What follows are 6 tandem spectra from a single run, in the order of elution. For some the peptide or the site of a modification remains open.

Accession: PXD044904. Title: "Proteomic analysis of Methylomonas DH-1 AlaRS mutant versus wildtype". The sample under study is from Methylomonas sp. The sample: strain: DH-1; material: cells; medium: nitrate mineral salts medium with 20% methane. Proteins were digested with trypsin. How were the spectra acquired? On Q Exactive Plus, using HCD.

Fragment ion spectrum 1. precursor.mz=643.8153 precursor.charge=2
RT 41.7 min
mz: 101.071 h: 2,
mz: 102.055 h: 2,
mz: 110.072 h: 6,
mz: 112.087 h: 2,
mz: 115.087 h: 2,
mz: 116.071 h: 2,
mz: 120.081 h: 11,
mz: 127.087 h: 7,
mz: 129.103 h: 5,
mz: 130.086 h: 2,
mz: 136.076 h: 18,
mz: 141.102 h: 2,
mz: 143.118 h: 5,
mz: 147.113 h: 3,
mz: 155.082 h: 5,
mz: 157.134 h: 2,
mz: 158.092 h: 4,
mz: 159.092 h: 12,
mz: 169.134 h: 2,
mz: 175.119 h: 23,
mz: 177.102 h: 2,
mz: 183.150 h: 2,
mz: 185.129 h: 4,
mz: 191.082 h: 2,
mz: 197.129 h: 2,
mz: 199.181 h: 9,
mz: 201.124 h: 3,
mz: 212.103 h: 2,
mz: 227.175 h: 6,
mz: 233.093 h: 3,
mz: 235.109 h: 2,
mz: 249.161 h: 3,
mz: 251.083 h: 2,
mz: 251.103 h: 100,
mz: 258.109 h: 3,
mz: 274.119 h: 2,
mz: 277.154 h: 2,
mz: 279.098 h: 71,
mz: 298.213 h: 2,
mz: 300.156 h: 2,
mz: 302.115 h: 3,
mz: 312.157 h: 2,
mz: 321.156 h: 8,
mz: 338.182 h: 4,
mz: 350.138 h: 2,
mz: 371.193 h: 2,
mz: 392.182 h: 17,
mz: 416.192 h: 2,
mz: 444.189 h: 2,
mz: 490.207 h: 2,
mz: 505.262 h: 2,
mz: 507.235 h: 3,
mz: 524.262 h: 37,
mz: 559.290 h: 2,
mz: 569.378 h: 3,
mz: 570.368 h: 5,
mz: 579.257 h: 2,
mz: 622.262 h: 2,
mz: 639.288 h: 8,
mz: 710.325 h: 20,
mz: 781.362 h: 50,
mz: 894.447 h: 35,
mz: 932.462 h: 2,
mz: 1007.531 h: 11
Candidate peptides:
  DYLLAADWYR selected as M+1: 99%
Theoretical neutral mass: 1284.6139 Da
Explained peaks:
251.10	a2
279.10	b2
781.36	y6
524.26	y3
894.45	y7
175.12	y1
710.33	y5
136.08	immonium Y
392.18	b3
159.09	immonium W
1007.53	y8
199.18	internal LL-CO
639.29	y4
321.16	y2-NH3
227.18	internal LL
338.18	y2
158.09	y1-NH3
185.13	internal LA
507.24	y3-NH3
258.11	internal AAD
249.16	internal YL-CO
302.12	internal DW
157.13	internal LA-CO
444.19	internal AADW
622.26	y4-NH3
277.15	internal YL
112.09	immonium R-NH3
274.12	internal DW-CO
505.26	b4
371.19	internal LAAD
298.21	internal LLA

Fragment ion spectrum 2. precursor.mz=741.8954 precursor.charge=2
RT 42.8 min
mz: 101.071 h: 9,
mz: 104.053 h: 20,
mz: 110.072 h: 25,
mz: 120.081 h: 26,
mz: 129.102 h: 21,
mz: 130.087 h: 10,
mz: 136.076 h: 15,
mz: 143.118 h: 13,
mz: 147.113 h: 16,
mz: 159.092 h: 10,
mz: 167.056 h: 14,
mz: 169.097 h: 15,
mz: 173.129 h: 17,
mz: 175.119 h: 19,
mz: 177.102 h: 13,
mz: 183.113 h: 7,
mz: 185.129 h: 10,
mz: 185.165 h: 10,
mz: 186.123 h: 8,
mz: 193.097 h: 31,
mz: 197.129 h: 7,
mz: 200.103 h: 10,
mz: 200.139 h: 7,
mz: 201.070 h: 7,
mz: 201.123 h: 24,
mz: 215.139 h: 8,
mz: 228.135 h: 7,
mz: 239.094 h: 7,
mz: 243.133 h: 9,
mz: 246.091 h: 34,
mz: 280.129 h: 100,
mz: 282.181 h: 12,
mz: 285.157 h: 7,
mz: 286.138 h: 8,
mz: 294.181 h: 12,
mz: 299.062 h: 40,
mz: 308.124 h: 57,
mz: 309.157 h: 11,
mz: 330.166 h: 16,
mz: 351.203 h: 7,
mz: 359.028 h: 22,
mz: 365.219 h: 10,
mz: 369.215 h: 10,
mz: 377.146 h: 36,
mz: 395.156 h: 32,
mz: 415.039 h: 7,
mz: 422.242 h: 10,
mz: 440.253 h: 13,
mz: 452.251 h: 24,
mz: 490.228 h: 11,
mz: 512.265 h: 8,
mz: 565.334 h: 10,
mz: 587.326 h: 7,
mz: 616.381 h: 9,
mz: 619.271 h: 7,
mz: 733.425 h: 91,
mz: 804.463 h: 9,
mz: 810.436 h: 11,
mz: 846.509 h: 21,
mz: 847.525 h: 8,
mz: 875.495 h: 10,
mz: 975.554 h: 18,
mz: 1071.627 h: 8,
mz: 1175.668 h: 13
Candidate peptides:
  [Carbamidomethyl]-SYSLEIPALSAFK: 60%
Explained peaks:
280.13	a2
733.43	y7
308.12	b2
377.15	b3-H2O
395.16	b3
120.08	immonium F
201.12	internal SL
452.25	y4
129.10	y1-H2O
846.51	y8
975.55	y9
173.13	internal SL-CO
330.17	internal SLE
147.11	y1
169.10	internal PA
136.08	immonium Y
1175.67	y11
440.25	internal PALSA
282.18	internal IPA
294.18	y2
490.23	b4-H2O
130.09	y1-NH3
565.33	y5
369.22	internal PALS
365.22	y3
185.13	internal AL
243.13	internal LE
215.14	internal LE-CO
183.11	internal SL-H2O
619.27	b5-H2O

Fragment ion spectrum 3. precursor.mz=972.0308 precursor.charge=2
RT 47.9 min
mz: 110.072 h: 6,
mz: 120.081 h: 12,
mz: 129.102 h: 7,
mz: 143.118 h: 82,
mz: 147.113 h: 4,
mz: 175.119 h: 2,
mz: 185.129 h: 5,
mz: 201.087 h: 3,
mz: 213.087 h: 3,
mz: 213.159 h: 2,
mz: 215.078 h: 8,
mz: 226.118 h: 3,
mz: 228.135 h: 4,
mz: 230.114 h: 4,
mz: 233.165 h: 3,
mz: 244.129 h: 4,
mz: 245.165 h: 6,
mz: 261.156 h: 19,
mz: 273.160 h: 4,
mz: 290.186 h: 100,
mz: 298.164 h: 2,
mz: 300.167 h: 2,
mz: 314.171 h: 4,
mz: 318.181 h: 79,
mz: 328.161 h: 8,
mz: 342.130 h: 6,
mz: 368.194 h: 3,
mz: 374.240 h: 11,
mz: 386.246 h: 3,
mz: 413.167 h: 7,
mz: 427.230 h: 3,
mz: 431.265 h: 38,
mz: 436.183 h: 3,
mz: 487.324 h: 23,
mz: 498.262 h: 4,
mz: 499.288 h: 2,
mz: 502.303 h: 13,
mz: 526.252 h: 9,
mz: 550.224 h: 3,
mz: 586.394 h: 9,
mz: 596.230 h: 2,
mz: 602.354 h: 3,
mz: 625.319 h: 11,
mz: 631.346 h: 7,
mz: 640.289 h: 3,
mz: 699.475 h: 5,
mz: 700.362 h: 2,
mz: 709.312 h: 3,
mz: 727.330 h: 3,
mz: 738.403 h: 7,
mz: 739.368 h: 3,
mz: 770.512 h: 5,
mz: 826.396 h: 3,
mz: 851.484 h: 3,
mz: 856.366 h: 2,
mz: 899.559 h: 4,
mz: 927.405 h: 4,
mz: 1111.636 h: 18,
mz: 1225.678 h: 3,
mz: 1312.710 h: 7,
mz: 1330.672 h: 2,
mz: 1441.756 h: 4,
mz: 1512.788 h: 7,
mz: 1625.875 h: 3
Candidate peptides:
  [Carbamidomethyl]-LFLAESNPDEALVLLNK: 75%
Explained peaks:
290.19	a2
143.12	a1
318.18	b2
431.27	b3
487.32	y4
261.16	y2
1111.64	y10
502.30	b4
120.08	immonium F
625.32	internal PDEALV
374.24	y3
586.39	y5
526.25	internal PDEAL
413.17	internal PDEA
631.35	b5
129.10	y1-H2O
1312.71	y12
1512.79	y14
342.13	internal PDE
185.13	internal LA
699.48	y6
770.51	y7
147.11	y1
1441.76	y13
228.14	internal LN
314.17	internal LAE
899.56	y8
244.13	y2-NH3
1225.68	y11
1625.88	y15
201.09	internal AE
213.09	internal PD
700.36	b6-H2O
213.16	internal LV
300.17	b2-H2O

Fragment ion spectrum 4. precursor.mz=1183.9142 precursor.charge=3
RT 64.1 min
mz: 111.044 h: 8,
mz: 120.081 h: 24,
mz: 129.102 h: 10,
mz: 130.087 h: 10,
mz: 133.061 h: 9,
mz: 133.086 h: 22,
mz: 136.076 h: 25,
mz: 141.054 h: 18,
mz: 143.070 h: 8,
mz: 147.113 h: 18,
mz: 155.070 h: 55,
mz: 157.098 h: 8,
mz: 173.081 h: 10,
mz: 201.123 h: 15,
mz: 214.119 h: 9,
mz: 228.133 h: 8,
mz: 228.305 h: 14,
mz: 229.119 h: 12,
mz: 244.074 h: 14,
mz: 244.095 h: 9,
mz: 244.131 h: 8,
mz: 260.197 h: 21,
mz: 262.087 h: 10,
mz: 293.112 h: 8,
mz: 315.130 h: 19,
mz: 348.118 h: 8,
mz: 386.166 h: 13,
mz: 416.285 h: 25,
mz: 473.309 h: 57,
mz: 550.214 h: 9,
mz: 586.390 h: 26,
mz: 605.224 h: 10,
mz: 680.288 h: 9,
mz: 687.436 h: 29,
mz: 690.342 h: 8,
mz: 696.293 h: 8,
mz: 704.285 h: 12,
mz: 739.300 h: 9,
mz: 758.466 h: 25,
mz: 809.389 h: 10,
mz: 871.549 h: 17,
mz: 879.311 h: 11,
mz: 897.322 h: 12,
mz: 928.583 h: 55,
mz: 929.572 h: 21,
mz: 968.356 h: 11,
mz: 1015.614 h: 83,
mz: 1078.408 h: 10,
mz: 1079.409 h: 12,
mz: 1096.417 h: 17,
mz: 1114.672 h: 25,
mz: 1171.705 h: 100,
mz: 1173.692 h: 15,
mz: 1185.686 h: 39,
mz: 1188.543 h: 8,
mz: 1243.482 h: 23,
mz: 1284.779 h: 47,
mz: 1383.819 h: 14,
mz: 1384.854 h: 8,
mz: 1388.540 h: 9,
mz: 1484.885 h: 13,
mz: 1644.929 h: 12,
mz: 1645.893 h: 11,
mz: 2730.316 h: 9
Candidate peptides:
  TMDAGEYEAGAFYAAGADIC[Carbamidomethyl]TVLGVSGLATIGGVIK selected as M+1: 99%
Theoretical neutral mass: 3547.7215 Da
Explained peaks:
1171.71	y13
1015.61	y11
473.31	y5
928.58	y10
1284.78	y14
687.44	y7
586.39	y6
136.08	immonium Y
1114.67	y12
416.29	y4
758.47	y8
120.08	immonium F
1243.48	b12
260.20	y2
315.13	internal AGAD
147.11	y1
1096.42	b11
871.55	y9
201.12	internal TV
1484.89	y16
229.12	internal DI
897.32	b8
1079.41	b11-H2O 13C
1644.93	y17
968.36	b9
879.31	b8-H2O
129.10	y1-H2O
130.09	y1-NH3
1078.41	b11-H2O
605.22	b6
1388.54	b13-H2O
214.12	internal GGV
228.13	internal IGG
293.11	internal EY
157.10	internal GV
348.12	b3

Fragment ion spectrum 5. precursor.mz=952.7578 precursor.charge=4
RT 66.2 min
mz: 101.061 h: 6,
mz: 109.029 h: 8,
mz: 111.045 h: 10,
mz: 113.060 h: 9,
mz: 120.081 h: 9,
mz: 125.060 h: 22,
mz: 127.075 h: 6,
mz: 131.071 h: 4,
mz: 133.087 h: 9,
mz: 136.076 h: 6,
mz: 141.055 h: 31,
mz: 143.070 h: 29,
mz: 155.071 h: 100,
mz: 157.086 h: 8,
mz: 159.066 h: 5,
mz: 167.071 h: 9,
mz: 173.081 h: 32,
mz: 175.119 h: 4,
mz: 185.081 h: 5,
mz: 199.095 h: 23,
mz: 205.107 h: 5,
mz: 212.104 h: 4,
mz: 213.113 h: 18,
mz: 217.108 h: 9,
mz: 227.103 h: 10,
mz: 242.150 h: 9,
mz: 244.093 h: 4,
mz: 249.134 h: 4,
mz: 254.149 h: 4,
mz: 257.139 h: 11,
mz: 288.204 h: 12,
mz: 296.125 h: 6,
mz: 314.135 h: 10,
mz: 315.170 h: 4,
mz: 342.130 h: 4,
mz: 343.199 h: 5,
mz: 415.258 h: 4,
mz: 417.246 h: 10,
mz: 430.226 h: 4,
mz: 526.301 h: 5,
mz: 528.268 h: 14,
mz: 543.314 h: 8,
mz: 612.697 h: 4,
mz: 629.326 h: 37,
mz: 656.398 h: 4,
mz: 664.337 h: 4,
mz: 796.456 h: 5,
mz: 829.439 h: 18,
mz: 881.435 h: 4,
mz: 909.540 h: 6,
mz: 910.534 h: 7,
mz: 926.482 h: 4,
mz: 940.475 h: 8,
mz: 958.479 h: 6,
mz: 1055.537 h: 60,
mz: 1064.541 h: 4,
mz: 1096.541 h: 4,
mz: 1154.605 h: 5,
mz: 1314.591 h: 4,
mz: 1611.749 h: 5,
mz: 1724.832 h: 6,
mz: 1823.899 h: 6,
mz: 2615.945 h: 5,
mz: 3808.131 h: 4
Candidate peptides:
  IQTSLLGTLPTVMNELLTGFHAAEIVPESIPDEIR selected as M+3: 70%
  IQTSLLGTLPTVMN[Deamidated]ELLTGFHAAEIVPESIPDEIR selected as M+2: 20%
Explained peaks (best match):
1055.54	y9
629.33	y5
829.44	y7
528.27	y9++
288.20	y2
314.14	internal PES
417.25	y3
120.08	immonium F
242.15	b2
543.31	b5
940.48	y17++
910.53	b9-NH3
909.54	b9-H2O
958.48	y8
296.13	internal PES-H2O
796.46	b8-H2O
1154.61	y10
343.20	b3
415.26	internal TSLL
315.17	y5++
342.13	internal PDE
430.23	b4
175.12	y1
656.40	b6

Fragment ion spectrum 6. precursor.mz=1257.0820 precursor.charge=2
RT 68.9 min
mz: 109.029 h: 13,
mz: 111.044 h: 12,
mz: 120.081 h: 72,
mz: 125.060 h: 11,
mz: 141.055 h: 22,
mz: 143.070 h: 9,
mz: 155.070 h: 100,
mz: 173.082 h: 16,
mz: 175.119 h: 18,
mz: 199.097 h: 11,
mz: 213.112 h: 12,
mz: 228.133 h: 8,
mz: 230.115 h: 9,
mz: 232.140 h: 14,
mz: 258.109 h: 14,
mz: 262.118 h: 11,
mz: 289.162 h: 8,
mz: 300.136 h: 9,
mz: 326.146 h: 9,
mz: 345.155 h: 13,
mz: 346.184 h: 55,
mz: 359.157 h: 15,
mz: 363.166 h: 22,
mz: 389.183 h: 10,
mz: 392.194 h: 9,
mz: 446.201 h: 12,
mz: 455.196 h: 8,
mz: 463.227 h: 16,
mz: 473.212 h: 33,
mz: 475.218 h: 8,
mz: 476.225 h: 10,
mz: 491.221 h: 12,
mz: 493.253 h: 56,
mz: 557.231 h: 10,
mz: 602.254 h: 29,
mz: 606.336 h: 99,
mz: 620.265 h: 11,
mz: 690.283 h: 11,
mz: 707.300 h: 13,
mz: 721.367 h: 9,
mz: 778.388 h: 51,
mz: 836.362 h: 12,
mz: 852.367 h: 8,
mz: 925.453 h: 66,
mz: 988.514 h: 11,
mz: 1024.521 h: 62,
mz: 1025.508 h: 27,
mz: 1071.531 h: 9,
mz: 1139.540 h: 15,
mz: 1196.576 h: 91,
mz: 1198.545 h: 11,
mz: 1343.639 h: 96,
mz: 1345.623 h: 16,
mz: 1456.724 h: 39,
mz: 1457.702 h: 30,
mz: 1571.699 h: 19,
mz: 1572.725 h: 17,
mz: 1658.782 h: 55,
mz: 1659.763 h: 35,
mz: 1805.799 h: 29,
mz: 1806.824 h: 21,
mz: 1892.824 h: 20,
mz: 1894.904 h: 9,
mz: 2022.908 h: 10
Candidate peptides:
  GGFTGAESFSDIFGDVFGDIFGGGR selected as M+1: 90%
Theoretical neutral mass: 2511.1343 Da
Protein: Chaperone protein DnaJ (dnaJ, A0A291ILC4)
Explained peaks:
606.34	y6
1343.64	y13
1196.58	y12
120.08	immonium F
925.45	y9
1024.52	y10
493.25	y5
346.18	y4
1658.78	y16
778.39	y8
1456.72	y14
473.21	b6-H2O
602.25	b7-H2O
363.17	b4
175.12	y1
463.23	a6
1139.54	y11
359.16	internal TGAE
258.11	internal GAE
232.14	y2
707.30	b8
345.16	b4-H2O
836.36	b9-H2O
491.22	b6
620.27	b7
262.12	b3
476.23	y5-NH3
721.37	y7
230.12	internal TGA
289.16	y3